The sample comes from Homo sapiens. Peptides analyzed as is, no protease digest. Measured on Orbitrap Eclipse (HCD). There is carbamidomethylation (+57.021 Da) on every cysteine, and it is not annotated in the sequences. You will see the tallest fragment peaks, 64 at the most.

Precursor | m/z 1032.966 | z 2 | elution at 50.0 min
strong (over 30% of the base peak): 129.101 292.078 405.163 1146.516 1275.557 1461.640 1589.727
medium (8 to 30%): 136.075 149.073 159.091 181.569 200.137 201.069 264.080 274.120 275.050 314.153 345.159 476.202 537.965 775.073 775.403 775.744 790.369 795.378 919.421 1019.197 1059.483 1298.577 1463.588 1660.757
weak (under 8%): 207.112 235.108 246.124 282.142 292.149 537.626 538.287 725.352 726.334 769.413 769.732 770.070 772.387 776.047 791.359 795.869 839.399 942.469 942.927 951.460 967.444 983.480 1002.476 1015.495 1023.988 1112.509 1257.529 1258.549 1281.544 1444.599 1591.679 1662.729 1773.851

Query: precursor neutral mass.
Result 2063.917 Da; calc: (m/z − 1.00728) × 2.

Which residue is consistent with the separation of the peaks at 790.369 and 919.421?
The spacing of 129.052 matches glutamate (E), whose residue mass is 129.043.

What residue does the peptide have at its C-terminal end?
Y, tyrosine.

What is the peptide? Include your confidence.
MCLAKWESGYNTRATNY
How sure: 99%

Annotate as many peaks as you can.
725.352 y6, 839.399 y7, 1002.476 y8, 1059.483 y9, 1146.516 y10, 1275.557 y11, 1461.640 y12, 1589.727 y13, 795.378 y13^2, 1660.757 y14, 1773.851 y15, 967.444 y16^2, 292.078 b2, 405.163 b3, 476.202 b4, 790.369 b6, 919.421 b7, 1257.529 y11-H2O, 1258.549 y11-NH3, 1444.599 y12-NH3, 264.080 a2, 200.137 int AK, 246.124 int CL-CO, 274.120 int CL, 345.159 int CLA, 136.075 imm. Y, 159.091 imm. W

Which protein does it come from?
Lysozyme C (LYZ, P61626), residues 47 to 63.

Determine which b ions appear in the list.
b2, b3, b4, b6 and b7.

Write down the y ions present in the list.
y6, y7, y8, y9, y10, y11, y12, y13, y14, y15 and y16.